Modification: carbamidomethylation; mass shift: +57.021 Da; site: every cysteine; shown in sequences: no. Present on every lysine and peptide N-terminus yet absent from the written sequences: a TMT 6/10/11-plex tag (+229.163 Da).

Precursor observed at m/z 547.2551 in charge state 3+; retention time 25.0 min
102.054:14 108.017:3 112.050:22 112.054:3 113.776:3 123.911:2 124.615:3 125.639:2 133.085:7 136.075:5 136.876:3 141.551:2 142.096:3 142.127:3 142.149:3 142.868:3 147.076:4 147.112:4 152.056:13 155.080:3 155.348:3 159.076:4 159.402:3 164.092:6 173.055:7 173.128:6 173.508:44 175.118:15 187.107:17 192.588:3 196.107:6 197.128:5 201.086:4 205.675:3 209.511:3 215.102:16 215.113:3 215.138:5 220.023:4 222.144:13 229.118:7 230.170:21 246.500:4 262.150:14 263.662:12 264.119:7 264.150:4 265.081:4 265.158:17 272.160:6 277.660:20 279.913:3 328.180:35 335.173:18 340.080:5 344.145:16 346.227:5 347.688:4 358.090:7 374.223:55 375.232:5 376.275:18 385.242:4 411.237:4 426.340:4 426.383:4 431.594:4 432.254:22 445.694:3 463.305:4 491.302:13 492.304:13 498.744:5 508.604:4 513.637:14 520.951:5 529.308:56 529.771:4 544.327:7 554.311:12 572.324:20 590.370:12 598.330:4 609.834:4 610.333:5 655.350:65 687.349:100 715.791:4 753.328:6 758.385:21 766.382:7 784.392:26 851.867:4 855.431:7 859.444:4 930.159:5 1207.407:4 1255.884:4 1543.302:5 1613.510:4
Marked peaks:
  175.118 y1
  262.150 y2
  375.232 y3
  432.254 y4
  529.308 y5
  265.158 y5++
  753.328 y7
  374.223 b2
  572.324 b4
  687.349 b5
  758.385 b6
  598.330 y6-H3PO4
  655.350 y7-H3PO4
  328.180 y7-H3PO4++
  784.392 y8-H3PO4
  855.431 y9-H3PO4
  554.311 b4-H2O
  346.227 a2
  544.327 a4
  155.080 PG internal
  201.086 AE internal
  102.054 imm(E)
  230.170 tag ion
Assignment: GSPTDAEGS(ph)PGLSR
ID confidence: 99%
Formula: C61[13C]4H108N18[15N]O28P
Share of listed intensity explained: 51%
Cleavages seen: 10 of 13
Protein's organism: Homo sapiens
Observed mass: 1638.743 Da
Order taken from the database: G1-S2, P3-T4, G8-S9

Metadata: This one is from Homo sapiens. Conditions of this sample: material: pituitary tumour tissue; clinical group: non-functioning pituitary tumour; extract: TiO2 phosphopeptide enrichment; tmt channels: non-invasive/non-recurrent (126), invasive (127, 129), recurrent (130); fraction: bRPLC fraction 1. Proteolysis was carried out with trypsin. Setup: LTQ Orbitrap, HCD.